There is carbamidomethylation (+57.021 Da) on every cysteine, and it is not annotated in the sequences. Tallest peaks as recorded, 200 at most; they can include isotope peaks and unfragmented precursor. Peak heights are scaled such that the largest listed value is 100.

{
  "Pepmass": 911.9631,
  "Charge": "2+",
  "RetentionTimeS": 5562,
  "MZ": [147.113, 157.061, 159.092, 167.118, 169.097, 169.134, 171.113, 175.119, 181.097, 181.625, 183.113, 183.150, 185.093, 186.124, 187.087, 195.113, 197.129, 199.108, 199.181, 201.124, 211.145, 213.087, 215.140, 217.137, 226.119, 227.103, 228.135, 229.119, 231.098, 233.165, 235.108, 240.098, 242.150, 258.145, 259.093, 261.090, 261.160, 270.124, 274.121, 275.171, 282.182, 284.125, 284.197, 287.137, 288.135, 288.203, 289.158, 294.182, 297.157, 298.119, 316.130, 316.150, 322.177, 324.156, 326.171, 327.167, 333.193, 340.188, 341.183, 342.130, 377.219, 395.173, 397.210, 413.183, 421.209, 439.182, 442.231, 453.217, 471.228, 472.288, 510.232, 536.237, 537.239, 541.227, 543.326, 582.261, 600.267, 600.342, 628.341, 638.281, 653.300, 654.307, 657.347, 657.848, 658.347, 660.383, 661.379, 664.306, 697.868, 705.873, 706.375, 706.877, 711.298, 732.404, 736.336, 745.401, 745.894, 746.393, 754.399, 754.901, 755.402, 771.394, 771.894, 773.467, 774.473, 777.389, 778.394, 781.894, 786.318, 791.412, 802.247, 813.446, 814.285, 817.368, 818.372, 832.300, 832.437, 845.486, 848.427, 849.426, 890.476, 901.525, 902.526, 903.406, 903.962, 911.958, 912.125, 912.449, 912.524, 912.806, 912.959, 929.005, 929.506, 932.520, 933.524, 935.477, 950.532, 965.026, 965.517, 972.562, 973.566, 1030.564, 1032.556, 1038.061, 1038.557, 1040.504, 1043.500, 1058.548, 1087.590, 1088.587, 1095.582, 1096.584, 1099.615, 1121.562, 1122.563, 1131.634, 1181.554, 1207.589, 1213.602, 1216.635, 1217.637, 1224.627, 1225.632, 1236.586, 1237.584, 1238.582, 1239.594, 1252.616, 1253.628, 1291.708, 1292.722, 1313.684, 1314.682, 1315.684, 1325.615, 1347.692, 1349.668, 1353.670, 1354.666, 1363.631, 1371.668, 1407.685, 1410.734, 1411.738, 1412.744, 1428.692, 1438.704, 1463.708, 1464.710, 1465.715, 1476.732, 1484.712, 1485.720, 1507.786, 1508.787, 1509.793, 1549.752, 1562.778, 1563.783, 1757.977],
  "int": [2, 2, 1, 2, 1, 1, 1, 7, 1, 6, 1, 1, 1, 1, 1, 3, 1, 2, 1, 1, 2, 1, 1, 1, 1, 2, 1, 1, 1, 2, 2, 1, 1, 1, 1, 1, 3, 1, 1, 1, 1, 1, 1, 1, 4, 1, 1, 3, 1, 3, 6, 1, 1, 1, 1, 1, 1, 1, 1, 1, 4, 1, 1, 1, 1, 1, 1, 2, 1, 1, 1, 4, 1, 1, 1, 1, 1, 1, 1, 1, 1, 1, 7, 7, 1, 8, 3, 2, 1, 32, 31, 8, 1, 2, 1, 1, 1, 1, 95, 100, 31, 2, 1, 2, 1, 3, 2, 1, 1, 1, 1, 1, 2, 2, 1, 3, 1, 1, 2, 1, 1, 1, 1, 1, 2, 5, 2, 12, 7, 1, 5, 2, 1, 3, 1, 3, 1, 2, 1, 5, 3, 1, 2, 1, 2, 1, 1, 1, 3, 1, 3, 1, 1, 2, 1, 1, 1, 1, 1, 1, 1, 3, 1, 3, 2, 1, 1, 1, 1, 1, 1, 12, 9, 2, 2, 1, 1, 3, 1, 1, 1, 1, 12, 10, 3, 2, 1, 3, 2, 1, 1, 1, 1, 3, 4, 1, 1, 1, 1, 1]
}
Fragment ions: y14^2+ isotope at 754.901, y14^2+ at 754.399, y13^2+ at 705.873, y14^2+ 2nd isotope at 755.402, y13^2+ isotope at 706.375, y13 at 1410.734, y12 at 1313.684, y13 isotope at 1411.738, y12 isotope at 1314.682, y13^2+ 2nd isotope at 706.877, y6 at 660.383, y12^2+ isotope at 657.848, y1 at 175.119, y12^2+ at 657.347, b2 at 316.130, precursor^2+ at 911.958, y9 at 972.562, internal-PPPED at 536.237, y14 isotope at 1508.787, a2 at 288.135, b2-18 at 298.119, y14 at 1507.786, y9 isotope at 973.566, y10 at 1087.590, internal-PP at 195.113, y13 2nd isotope at 1412.744, y7 at 773.467, y12 2nd isotope at 1315.684, internal-LP at 211.145, internal-PP-28 at 167.118, internal-PE at 227.103, internal-PE-28 at 199.108, y14 2nd isotope at 1509.793, y8 at 901.525, W immonium at 159.092, y12^2+ 2nd isotope at 658.347, internal-PPE at 324.156, internal-LP-28 at 183.150, internal-PPED at 439.182, b3-18 at 395.173, y2 at 288.203, y8 isotope at 902.526, y11 isotope at 1217.637, b3 at 413.183, y11 at 1216.635, y10 isotope at 1088.587, internal-PEDAQ at 541.227, internal-PPPE at 421.209, internal-PEDAQL at 654.307, y7 isotope at 774.473, internal-PED at 342.130, b6 at 736.336, internal-QL at 242.150, internal-PPEDAQ at 638.281, internal-PPPED isotope at 537.239, b4 at 510.232
Candidate: EWPPPEDAQLPFGALR
Confidence: 99%
Other contenders: none
Modifications: none
Precursor mass error: +3.7 ppm
Intensity explained: 68%

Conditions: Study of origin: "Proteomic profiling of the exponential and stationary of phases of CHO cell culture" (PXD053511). Sample source (organism): Cricetulus griseus. Experimental condition: strain: CHO-K1GS (non-antibody producing); material: cell pellet; medium: CD FortiCHO with 4 mM L-glutamine; treatment: cycloheximide before harvest; dose: 100 µg/ml for 5 min; time: 96 h (exponential phase). Proteins were cut into peptides with trypsin. For these measurements the instrument was Orbitrap Eclipse and fragmentation was done by HCD.